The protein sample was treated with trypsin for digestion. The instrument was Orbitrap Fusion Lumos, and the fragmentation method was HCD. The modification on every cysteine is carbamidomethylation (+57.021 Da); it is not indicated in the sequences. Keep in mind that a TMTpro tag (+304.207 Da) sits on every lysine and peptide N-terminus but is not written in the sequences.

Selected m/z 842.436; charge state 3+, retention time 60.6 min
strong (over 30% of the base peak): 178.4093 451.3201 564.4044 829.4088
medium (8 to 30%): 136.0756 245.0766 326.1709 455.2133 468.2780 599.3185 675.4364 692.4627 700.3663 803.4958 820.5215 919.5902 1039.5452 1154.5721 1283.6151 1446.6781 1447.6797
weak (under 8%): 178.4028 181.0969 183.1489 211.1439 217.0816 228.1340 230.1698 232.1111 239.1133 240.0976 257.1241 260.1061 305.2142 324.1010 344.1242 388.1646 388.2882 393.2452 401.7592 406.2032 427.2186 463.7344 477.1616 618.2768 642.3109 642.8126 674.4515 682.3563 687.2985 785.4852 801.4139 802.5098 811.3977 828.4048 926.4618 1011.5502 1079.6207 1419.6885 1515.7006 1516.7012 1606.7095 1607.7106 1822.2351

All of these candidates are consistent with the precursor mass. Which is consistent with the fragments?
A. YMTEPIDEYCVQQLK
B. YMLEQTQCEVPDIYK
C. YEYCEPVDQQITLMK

A

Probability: 99%
Explained peaks: imm. Y at 136.0756; internal-PI-28 at 183.1489; internal-PI at 211.1439; internal-DE-28 at 217.0816; internal-VQ at 228.1340; internal-CV-28 at 232.1111; internal-DE at 245.0766; internal-QQ at 257.1241; internal-CV at 260.1061; cleaved tag at 305.2142; internal-YC at 324.1010; internal-PID at 326.1709; internal-CVQ at 388.1646; y(1) at 451.3201; internal-EPID at 455.2133; b(1) at 468.2780; y(2) at 564.4044; b(2) at 599.3185; internal-PIDEY at 618.2768; y(3)-18 at 674.4515; y(3)-17 at 675.4364; b(3)-18 at 682.3563; y(3) at 692.4627; b(3) at 700.3663; a(4) at 801.4139; y(4)-18 at 802.5098; y(4)-17 at 803.4958; b(4)-18 at 811.3977; y(4) at 820.5215; b(4) at 829.4088; y(5) at 919.5902; b(5) at 926.4618; a(6) at 1011.5502; b(6) at 1039.5452; y(6) at 1079.6207; b(7) at 1154.5721; b(8) at 1283.6151; b(9) at 1446.6781; b(9) iso1 at 1447.6797; b(10) at 1606.7095; b(10) iso1 at 1607.7106